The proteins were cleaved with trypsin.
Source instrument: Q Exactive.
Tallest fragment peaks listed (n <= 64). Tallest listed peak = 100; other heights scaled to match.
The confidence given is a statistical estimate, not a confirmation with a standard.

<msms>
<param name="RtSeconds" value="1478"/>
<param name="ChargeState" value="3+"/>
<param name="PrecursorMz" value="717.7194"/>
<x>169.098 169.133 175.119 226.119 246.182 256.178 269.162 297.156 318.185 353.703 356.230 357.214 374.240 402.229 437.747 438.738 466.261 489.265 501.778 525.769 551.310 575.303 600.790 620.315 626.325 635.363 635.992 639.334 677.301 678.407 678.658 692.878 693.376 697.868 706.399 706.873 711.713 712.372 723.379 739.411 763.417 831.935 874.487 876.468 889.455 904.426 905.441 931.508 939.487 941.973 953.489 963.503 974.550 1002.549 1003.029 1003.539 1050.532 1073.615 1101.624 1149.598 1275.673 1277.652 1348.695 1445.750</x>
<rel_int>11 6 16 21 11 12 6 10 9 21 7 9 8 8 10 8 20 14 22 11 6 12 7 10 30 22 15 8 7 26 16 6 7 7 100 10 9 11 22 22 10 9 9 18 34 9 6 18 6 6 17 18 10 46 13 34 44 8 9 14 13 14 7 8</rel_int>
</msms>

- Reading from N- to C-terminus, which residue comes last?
  Lysine, symbol K.

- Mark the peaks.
  - 169.098: internal PA
- 226.119: internal GPA
- 246.182: y(2)
- 256.178: b(2)
- 297.156: internal PAGA
- 318.185: b(7)++
- 353.703: b(8)++
- 356.230: y(3)-H2O
- 357.214: y(3)-NH3
- 374.240: y(3)
- 402.229: b(9)++
- 437.747: b(10)++
- 438.738: y(7)++
- 466.261: b(11)++
- 489.265: y(4)
- 501.778: b(12)++
- 525.769: y(9)++
- 551.310: b(13)++
- 575.303: y(10)++
- 626.325: y(5)
- 635.363: b(7)
- 639.334: y(12)++
- 678.407: a(8)
- 697.868: b(16)-H2O++
- 706.399: b(8)
- 706.873: b(16)++
- 711.713: precursor-H2O+++
- 723.379: y(14)++
- 739.411: y(6)
- 763.417: b(17)++
- 831.935: b(18)++
- 874.487: b(10)
- 876.468: y(7)
- 889.455: b(19)++
- 931.508: b(11)
- 939.487: y(20)-H2O++
- 953.489: b(20)++
- 963.503: y(8)
- 974.550: a(12)
- 1002.549: b(12)
- 1003.029: b(21)++
- 1050.532: y(9)
- 1073.615: a(13)
- 1101.624: b(13)
- 1149.598: y(10)
- 1275.673: b(15)
- 1277.652: y(12)
- 1348.695: y(13)
- 1445.750: y(14)

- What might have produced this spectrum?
  1) RVPGPAGAPAGAVSSHLHDQVK, probability 0.99

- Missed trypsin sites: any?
  Missed cleavages: 1; C-terminal to R1.

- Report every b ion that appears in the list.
  b2, b7, b8, b9, b10, b11, b12, b13, b15, b16, b17, b18, b19, b20 and b21.

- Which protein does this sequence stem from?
  nitric oxide dioxygenase (hmpA, Q0RFT4), residues 254 to 275.

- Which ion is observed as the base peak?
  m/z 706.399 represents b(8), namely the first 8 residues (RVPGPAGA), charge 1+.